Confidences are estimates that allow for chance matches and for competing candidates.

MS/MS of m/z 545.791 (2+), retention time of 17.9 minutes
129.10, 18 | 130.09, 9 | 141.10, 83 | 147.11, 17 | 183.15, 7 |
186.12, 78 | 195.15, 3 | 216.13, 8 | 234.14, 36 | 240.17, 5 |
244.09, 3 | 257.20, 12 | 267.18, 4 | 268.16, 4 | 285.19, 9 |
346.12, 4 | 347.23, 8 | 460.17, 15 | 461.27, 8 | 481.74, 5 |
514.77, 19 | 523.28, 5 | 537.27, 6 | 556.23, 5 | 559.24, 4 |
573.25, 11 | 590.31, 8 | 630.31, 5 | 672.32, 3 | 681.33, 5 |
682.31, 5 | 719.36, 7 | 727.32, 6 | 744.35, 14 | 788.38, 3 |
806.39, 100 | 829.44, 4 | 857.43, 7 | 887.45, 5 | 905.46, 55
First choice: (+57.02)-KVSEENISK - likely; alternatively K(+57.02)VSEENISK - long shot
Taxon: Trichoplusia ni; Neutral mass: 1089.567 Da
Assigned peaks for the first candidate: {"129.10": "y1-H2O", "130.09": "y1-NH3", "147.11": "y1", "186.12": "b1", "216.13": "y2-H2O", "234.14": "y2", "244.09": "internal EN", "257.20": "a2", "267.18": "b2-H2O", "268.16": "b2-NH3", "285.19": "b2", "346.12": "internal SEE", "347.23": "y3", "460.17": "internal SEEN", "461.27": "y4", "537.27": "precursor-NH3++", "590.31": "y5", "630.31": "b5", "719.36": "y6", "727.32": "b6-NH3", "744.35": "b6", "788.38": "y7-H2O", "806.39": "y7", "829.44": "a7", "857.43": "b7", "887.45": "y8-H2O", "905.46": "y8"}

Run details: The analysed material came from Trichoplusia ni. Sample details: strain: High Five cells; material: purified recombinant human UBR4/KCMF1/CALM1 complex with copurified insect proteins; extract: HisTrap affinity and size-exclusion purification. The digestion used trypsin. The instrument was Orbitrap Exploris 480, and the fragmentation method was HCD.